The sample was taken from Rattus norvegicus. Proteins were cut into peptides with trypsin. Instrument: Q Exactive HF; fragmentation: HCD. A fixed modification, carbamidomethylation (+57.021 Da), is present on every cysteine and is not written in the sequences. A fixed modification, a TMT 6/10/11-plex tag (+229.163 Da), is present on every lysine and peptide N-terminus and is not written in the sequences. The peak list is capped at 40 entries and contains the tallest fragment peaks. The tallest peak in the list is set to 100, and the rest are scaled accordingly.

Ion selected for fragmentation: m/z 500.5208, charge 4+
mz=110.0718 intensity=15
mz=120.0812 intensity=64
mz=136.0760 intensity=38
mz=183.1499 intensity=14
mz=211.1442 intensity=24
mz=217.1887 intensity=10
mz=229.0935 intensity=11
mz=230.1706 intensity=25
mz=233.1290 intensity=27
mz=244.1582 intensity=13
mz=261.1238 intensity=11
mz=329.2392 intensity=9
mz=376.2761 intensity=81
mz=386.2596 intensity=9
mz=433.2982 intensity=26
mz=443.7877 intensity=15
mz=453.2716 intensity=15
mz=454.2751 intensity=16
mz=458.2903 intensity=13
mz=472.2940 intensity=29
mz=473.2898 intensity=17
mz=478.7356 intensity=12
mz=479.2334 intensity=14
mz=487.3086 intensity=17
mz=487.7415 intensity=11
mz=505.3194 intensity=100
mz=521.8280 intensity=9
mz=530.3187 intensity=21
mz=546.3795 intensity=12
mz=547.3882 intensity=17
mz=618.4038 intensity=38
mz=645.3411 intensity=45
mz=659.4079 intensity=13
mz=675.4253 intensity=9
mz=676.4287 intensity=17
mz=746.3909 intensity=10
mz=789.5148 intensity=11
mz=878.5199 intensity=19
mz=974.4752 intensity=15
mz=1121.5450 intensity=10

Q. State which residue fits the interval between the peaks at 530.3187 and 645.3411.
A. That is a gap of 115.0224, so it matches aspartate (D) (residue mass 115.0269).

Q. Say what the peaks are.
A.
- 376.28: y1+
- 505.32: y2+
- 618.40: y3+
- 878.52: y5+
- 329.24: b1+
- 386.26: b2+
- 473.29: b3+
- 530.32: b4+
- 645.34: b5+
- 746.39: b6+
- 974.48: b8+
- 1121.55: b9+
- 487.31: y2-H2O+
- 244.16: y2-H2O++
- 229.09: int(NN)
- 233.13: int(PY-CO)
- 261.12: int(PY)
- 120.08: F immonium
- 136.08: Y immonium
- 230.17: whole tag

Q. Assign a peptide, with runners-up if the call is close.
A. VGSGDTNNFPYLEK [99%]

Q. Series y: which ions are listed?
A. y1, y2, y3 and y5.

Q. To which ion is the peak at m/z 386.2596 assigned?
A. That's b2+ at m/z 386.2596, in other words the first 2 residues (VG), charge 1+.

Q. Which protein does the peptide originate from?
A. N-acetylneuraminate-9-phosphate synthase (Nans, A0A8I6GKW3), residues 132 to 145; the same sequence is also encoded elsewhere (other genes: 1).

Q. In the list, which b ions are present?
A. b1, b2, b3, b4, b5, b6, b8 and b9.